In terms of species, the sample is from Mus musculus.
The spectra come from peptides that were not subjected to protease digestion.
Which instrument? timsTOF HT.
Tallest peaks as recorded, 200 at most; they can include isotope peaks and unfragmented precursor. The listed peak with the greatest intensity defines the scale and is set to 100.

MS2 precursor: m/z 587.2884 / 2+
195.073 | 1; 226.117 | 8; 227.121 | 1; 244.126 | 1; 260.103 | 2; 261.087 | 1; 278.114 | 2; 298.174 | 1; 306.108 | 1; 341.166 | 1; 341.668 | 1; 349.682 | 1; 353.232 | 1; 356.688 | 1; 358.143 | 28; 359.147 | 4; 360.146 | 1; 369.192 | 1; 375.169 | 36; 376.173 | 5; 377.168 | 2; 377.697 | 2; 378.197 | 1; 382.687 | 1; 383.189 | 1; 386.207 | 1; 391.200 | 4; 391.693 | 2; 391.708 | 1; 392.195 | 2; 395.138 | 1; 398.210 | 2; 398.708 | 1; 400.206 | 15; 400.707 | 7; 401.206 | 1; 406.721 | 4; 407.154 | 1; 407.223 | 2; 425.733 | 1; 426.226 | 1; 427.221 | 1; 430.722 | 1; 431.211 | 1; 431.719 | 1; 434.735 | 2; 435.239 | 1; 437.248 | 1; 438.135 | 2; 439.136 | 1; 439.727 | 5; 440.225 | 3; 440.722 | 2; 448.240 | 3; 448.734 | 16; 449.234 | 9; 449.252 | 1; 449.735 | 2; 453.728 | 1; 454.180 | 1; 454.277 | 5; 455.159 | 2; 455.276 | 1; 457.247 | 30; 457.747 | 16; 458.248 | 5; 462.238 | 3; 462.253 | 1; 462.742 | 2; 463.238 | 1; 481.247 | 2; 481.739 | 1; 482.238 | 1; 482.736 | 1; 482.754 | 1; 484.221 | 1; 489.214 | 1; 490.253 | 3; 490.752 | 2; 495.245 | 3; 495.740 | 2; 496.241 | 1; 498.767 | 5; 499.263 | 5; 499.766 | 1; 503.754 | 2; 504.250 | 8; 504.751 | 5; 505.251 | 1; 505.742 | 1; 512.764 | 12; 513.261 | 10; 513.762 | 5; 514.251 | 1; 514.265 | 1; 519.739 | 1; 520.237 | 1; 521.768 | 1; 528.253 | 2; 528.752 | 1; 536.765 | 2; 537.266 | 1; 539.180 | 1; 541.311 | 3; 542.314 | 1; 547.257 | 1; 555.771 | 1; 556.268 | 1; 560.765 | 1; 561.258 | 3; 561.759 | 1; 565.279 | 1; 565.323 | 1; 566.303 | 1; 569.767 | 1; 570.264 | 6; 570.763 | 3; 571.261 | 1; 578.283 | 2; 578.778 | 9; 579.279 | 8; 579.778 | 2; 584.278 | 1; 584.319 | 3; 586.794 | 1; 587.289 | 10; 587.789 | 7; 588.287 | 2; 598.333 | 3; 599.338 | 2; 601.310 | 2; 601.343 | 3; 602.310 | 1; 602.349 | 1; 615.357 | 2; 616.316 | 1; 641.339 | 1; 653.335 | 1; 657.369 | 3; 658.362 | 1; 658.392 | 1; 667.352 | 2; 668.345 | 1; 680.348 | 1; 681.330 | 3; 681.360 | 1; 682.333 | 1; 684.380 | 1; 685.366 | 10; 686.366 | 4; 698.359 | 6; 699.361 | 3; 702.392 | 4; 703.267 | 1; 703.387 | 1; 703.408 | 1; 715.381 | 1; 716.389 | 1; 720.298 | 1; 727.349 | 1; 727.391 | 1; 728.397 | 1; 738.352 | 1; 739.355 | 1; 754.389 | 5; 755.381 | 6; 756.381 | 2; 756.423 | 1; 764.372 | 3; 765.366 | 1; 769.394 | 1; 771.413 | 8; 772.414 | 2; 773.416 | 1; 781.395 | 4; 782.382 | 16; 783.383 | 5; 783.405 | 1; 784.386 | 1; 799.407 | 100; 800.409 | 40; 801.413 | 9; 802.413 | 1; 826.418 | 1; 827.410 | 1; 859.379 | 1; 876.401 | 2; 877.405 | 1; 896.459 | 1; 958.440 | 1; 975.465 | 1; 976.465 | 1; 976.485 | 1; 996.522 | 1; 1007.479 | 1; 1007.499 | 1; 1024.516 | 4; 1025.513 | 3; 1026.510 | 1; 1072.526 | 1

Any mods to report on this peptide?
No, none to report.

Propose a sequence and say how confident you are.
1. TPVRSGSNPQM - high

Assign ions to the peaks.
ion	m/z
y2	278.114
y3	375.169
y4	489.214
y7	720.298
y8	876.401
y9	975.465
y10	1072.526
y10++	536.765
b3	298.174
b4	454.277
b5	541.311
b6	598.333
b7	685.366
b8	799.407
b8++	400.206
b9	896.459
b9++	448.734
b10	1024.516
b10++	512.764
y2-NH3	261.087
y3-NH3	358.143
y7-NH3	703.267
y8-NH3	859.379
y9-NH3	958.440
y10-NH3++	528.253
b4-NH3	437.248
b7-H2O	667.352
b7-NH3	668.345
b8-H2O	781.395
b8-NH3	782.382
b8-H2O++	391.200
b8-NH3++	391.693
b9-H2O++	439.727
b10-NH3	1007.499
b10-H2O++	503.754
b10-NH3++	504.250
a7	657.369
a8	771.413
a10	996.522
p-H2O++	578.283
p-NH3++	578.778
p++	587.289
internal-PQ	226.117
internal-PVR	353.232
internal-PVRSGS	584.319
internal-PQ iso1	227.121
y3-NH3 iso1	359.147
y3 iso1	376.173
b8-NH3++ iso1	392.195
b8++ iso1	400.707
b8++ iso2	401.206
b9-H2O++ iso1	440.225
b9++ iso1	449.234
b9++ iso2	449.735
b4 iso1	455.276
b10-NH3++ iso1	504.751
b10-NH3++ iso2	505.251
b10++ iso1	513.261
b10++ iso2	513.762
b10++ iso3	514.265
y10-NH3++ iso1	528.752
y10++ iso1	537.266
b5 iso1	542.314
p-NH3++ iso1	579.279
p-NH3++ iso2	579.778
p++ iso1	587.789
p++ iso2	588.287
b6 iso1	599.338
b7 iso1	686.366
a8 iso1	772.414
a8 iso2	773.416
b8-NH3 iso1	783.383
b8-NH3 iso2	784.386
b8 iso1	800.409
b8 iso2	801.413
b8 iso3	802.413
y8 iso1	877.405
y9 iso1	976.465
b10 iso1	1025.513
b10 iso2	1026.510

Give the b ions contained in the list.
b3, b4, b5, b6, b7, b8, b9 and b10.

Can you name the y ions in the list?
y2, y3, y4, y7, y8, y9 and y10.

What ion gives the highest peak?
m/z: 799.407 | Ion: b8 | Description: the first 8 residues (TPVRSGSN), charge 1+

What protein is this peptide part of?
Islet amyloid polypeptide (Iapp, P12968), residues 24 to 34.